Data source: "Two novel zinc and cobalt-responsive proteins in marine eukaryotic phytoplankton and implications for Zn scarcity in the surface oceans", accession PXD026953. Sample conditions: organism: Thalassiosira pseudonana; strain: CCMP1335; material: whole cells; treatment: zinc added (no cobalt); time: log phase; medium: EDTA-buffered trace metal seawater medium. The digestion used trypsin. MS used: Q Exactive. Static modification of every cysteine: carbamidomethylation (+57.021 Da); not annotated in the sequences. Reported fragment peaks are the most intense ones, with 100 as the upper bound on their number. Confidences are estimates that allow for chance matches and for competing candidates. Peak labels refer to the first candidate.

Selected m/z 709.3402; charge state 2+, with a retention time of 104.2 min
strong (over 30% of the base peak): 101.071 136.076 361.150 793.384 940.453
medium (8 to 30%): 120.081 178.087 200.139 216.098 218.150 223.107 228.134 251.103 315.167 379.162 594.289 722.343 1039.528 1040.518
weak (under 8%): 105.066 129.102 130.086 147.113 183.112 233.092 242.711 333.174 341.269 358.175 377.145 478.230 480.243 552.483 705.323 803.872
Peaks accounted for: y(1) +K (147.113) | y(2) +A (218.150) | y(3) +D (333.174) | y(4) +F (480.243) | y(5) +N (594.289) | y(6) +Q (722.343) | y(7) +A (793.384) | y(8) +F (940.453) | y(9) +V (1039.528) | b(2) +YS (251.103) | b(3) +Q (379.162) | b(4) +V (478.230) | y(1)-H2O (129.102) | y(1)-NH3 (130.086) | y(2)-H2O (200.139) | y(3)-H2O (315.167) | y(6)-NH3 (705.323) | b(2)-H2O (233.092) | b(3)-H2O (361.150) | a(2) (223.107) | internal SQ (216.098) | internal QV (228.134) | internal NFD (377.145) | Q immonium (101.071) | F immonium (120.081) | Y immonium (136.076)
First choice: YSQVFAQNFDAK (very strong, 99%)
PTMs: none
Elemental formula: C65H92N16O20
Explained intensity: 91%
Source protein: RS18, ribosomal protein 18 40S small ribosomal subunit (RS18, B8BTA9)
Protein positions: 97-108
Stretches of unproven order: Y1-S2